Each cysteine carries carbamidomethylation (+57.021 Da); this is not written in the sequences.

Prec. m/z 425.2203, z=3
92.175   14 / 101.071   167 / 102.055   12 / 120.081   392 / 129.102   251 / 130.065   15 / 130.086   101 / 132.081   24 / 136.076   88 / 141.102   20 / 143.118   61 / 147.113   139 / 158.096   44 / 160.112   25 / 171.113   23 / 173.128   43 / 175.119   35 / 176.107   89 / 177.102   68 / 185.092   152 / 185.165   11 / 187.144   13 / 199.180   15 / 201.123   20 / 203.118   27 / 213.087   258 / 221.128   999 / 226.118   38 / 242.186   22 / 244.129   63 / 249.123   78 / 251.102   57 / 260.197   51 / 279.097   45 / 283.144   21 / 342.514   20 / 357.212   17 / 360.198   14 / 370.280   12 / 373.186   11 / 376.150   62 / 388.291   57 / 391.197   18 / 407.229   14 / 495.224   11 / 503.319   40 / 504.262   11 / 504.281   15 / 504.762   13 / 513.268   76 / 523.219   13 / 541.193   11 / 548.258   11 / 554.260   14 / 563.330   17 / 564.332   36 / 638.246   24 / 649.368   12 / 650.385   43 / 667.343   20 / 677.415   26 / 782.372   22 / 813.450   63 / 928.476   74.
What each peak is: y1 (147.113) | y2 (260.197) | y3 (388.291) | y4 (503.319) | y5 (650.385) | y6 (813.450) | y6 2+ (407.229) | y7 (928.476) | y8 2+ (513.268) | y8 3+ (342.514) | b2 (249.123) | y1-H2O (129.102) | y1-NH3 (130.086) | y2-H2O (242.186) | y3-H2O (370.280) | y8-H2O 2+ (504.262) | a2 (221.128) | int. PD-CO (185.092) | int. PD (213.087) | int. DK (244.129) | int. DY-CO (251.102) | int. DY (279.097) | int. DKL (357.212) | int. PDY (376.150) | int. FDK (391.197) | int. FDKL (504.281) | int. FPDY (523.219) | int. DYFD (541.193) | int. YFDK (554.260) | int. PDYFD (638.246) | immonium F (120.081) | immonium Y (136.076) | y8-H2O 2+ iso1 (504.762)
Peptide: TFPDYFDKLK (high, 99%)
Modified residues: none
Chemical formula: C62H88N12O17
Monoisotopic mass: 1272.6390 Da
Precursor mass error: +0.0 ppm
Matched intensity: 77%
Backbone bonds with an ion: 8 of 9
Source protein: 3-phosphoshikimate 1-carboxyvinyltransferase (aroA, B6EIX8)
Protein positions: 414-423
Organism: Aliivibrio salmonicida

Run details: Organism: Aliivibrio salmonicida LFI1238. Recorded for this sample: strain: LFI1238; medium: minimal medium with 1% beta-chitin as sole carbon source; time: mid-exponential phase. Protease used: trypsin. Instrument: Q Exactive, HCD.